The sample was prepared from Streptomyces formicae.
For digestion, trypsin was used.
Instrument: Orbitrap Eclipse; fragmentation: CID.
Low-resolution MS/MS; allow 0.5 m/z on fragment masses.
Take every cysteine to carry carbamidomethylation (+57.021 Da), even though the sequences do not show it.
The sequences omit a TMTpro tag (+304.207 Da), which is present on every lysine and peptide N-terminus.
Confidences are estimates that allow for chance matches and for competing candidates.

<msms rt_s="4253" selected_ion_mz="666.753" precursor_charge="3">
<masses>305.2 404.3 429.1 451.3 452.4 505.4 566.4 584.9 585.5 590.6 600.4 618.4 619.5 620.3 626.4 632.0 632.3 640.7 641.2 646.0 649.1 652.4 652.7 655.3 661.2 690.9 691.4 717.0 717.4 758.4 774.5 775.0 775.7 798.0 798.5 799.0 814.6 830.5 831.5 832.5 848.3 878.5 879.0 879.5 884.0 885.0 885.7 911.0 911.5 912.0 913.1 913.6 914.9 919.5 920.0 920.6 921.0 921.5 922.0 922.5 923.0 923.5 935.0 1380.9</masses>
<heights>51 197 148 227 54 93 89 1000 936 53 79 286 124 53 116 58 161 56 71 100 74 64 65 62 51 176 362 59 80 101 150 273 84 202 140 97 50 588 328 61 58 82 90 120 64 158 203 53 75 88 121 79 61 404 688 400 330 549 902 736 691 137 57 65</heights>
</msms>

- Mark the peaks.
  451.3,y1 +K
566.4,y2 +D
584.9,y5^2 +GLK
1380.9,y7 +PD
691.4,y7^2
798.0,y9^2 +TI
404.3,b1 +V
505.4,b2 +T
618.4,b3 +I
830.5,b5 +PD
717.0,b8^2 +GLK
774.5,b9^2 +D
600.4,b3-H2O
590.6,a3
452.4,y1+i
619.5,b3+i
831.5,b5+i

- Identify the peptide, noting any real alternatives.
  VTIPDGLKDK (firm, 99%)

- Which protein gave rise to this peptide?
  Putative secreted protein (KY5_5925c, A0A291QHM0), residues 65 to 74.

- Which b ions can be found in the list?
  b1, b2, b3, b5, b8 and b9.